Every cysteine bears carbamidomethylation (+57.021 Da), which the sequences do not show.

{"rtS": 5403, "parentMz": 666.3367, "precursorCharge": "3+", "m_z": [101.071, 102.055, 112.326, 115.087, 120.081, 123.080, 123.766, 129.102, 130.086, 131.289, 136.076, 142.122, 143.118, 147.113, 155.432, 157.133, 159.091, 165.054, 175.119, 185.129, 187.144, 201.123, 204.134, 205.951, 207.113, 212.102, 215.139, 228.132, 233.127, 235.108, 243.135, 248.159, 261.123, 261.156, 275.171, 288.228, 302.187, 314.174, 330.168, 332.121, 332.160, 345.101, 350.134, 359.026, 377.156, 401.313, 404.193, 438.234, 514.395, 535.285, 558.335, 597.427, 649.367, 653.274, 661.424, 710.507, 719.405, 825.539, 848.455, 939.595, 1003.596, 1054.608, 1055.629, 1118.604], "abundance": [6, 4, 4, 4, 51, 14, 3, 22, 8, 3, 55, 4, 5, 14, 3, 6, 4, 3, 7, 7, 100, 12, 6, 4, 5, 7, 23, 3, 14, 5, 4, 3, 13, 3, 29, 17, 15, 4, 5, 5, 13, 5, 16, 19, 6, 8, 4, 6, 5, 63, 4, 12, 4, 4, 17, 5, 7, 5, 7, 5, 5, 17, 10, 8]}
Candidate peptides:
1. FSDIPNGYAAIEAIPYAGK | 99%
Elemental formula: C93H137N21O28 | Theoretical neutral mass: 1995.9942 Da | Mass error: -3.0 ppm | Share of listed intensity explained: 42% | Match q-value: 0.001 | Observed mass: 1995.988 Da | Order not fixed by the main ion series: F1-S2, I4-I11, A13-I14
Marked peaks:
535.285,y5
136.076,Y immonium
120.081,F immonium
275.171,y3
129.102,y1-H2O
350.134,b3
147.113,y1
332.160,int(PYA)
130.086,y1-NH3
848.455,y8
719.405,y7
438.234,y4
204.134,y2
332.121,b3-H2O
235.108,b2
207.113,a2
102.055,E immonium

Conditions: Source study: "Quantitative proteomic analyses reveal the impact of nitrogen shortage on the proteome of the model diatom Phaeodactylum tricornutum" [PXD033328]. Biological source: Phaeodactylum tricornutum. Experimental condition: strain: Pt1 CCMP2561; material: cells; time: 7 days. The digestion used trypsin. Fragmentation by HCD; spectra measured on Q Exactive HF.